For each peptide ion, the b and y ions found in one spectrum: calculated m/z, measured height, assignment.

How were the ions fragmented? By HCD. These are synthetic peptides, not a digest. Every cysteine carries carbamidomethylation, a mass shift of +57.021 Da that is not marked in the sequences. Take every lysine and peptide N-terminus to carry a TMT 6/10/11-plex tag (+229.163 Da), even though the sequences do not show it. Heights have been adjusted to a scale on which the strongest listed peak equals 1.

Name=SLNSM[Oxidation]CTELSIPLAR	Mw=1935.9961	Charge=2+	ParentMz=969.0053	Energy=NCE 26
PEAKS
175.119 <0.390> y1
246.156 <0.050> y2
317.202 <0.250> b1
430.286 <0.320> b2
456.293 <1.000> y4
544.329 <0.260> b3
569.377 <0.140> y5
631.361 <0.150> b4
656.409 <0.180> y6
769.493 <0.350> y7
810.908 <0.030> y14²⁺
898.536 <0.120> y8
938.427 <0.120> b6
999.583 <0.090> y9
1039.475 <0.040> b7
1159.614 <0.160> y10
1168.518 <0.220> b8
1281.602 <0.120> b9
1306.649 <0.070> y11
1368.634 <0.140> b10
1481.718 <0.340> b11
1507.724 <0.150> y13
1620.808 <0.080> y14
1762.892 <0.060> b14

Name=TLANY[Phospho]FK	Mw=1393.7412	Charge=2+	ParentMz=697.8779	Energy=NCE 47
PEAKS
331.218 <1.000> b1
376.276 <0.450> y1
444.302 <0.490> b2
515.339 <0.290> b3
523.344 <0.230> y2
629.382 <0.300> b4
766.374 <0.050> y3
872.412 <0.040> b5
880.417 <0.040> y4
951.454 <0.030> y5

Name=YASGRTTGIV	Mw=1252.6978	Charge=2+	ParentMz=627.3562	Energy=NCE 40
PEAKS
118.086 <0.210> y1
231.170 <0.460> y2
288.192 <0.030> y3
352.208 <0.050> y7²⁺
382.716 <0.780> b5²⁺
389.239 <0.040> y4
393.234 <1.000> b1
433.240 <0.110> b6²⁺
464.271 <0.640> b2
483.764 <0.060> b7²⁺
512.275 <0.580> b8²⁺
551.303 <0.450> b3
568.817 <0.320> b9²⁺
608.324 <0.380> b4
646.388 <0.040> y6
703.410 <0.120> y7
764.425 <0.030> b5
790.442 <0.220> y8
861.479 <0.600> y9
966.521 <0.010> b7
1023.542 <0.060> b8

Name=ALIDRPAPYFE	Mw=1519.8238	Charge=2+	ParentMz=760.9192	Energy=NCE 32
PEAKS
301.207 <0.160> b1
414.291 <0.180> b2
527.375 <0.100> b3
642.402 <1.000> b4
879.436 <0.910> y7
994.463 <0.030> y8
1107.547 <0.020> y9
1220.631 <0.030> y10

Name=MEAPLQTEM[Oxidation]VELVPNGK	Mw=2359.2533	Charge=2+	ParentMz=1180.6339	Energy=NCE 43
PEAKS
361.211 <0.320> b1
376.276 <0.120> y1
433.297 <0.170> y2
490.253 <0.860> b2
547.340 <0.090> y3
561.290 <0.610> b3
644.393 <1.000> y4
658.343 <0.110> b4
743.461 <0.180> y5
771.427 <0.190> b5
856.545 <0.040> y6
899.486 <0.180> b6
900.492 <0.070> y14²⁺
1000.534 <0.040> b7
1129.576 <0.080> b8

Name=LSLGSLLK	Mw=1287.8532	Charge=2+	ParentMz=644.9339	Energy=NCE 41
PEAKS
343.254 <0.780> b1
376.276 <0.390> y1
430.286 <0.430> b2
489.360 <0.320> y2
543.370 <0.170> b3
600.392 <1.000> b4
602.444 <0.140> y3
687.424 <0.410> b5
689.476 <0.440> y4
746.497 <0.270> y5
800.508 <0.230> b6
859.581 <0.180> y6
913.592 <0.600> b7
946.613 <0.680> y7

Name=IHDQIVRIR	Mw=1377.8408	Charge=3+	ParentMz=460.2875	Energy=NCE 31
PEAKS
175.119 <0.528> y1
240.660 <0.101> b2²⁺
272.190 <0.022> y4²⁺
288.203 <0.124> y2
298.174 <0.124> b3²⁺
328.732 <0.034> y5²⁺
343.254 <0.169> b1
362.203 <0.292> b4²⁺
392.761 <1.000> y6²⁺
418.745 <0.067> b5²⁺
444.304 <0.022> y3
450.275 <0.079> y7²⁺
480.313 <0.371> b2
518.804 <0.169> y8²⁺
543.373 <0.056> y4
546.330 <0.169> b7²⁺
595.340 <0.652> b3
602.872 <0.101> b8²⁺
656.457 <0.034> y5
723.399 <0.079> b4
784.515 <0.045> y6

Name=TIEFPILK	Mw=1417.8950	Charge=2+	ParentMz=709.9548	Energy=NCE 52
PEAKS
331.218 <1.000> b1
376.276 <0.300> y1
444.302 <0.320> b2
489.360 <0.180> y2
573.345 <0.450> b3
602.444 <0.030> y3
699.497 <0.070> y4
720.413 <0.070> b4
817.466 <0.020> b5

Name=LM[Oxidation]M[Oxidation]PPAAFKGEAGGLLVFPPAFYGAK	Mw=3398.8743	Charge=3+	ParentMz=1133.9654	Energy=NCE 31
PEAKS
343.254 <0.068> b1
376.276 <0.114> y1
447.313 <0.023> y2
490.290 <0.045> b2
504.334 <0.114> y3
540.308 <0.318> y8²⁺
613.842 <0.045> y9²⁺
637.325 <0.068> b3
667.398 <0.091> y4
739.419 <0.045> b9²⁺
814.466 <0.091> y5
832.451 <0.068> b11²⁺
867.970 <0.045> b12²⁺
885.503 <0.023> y6
896.481 <0.023> b13²⁺
924.991 <0.045> b14²⁺
981.533 <0.182> b15²⁺
982.556 <0.159> y7
1038.075 <0.273> b16²⁺
1079.609 <1.000> y8
1087.609 <0.409> b17²⁺
1161.144 <0.477> b18²⁺
1226.677 <0.386> y9
1325.745 <0.136> y10
1333.759 <0.023> y22²⁺
1382.286 <0.136> y23²⁺
1438.830 <0.091> y11
1665.957 <0.023> y14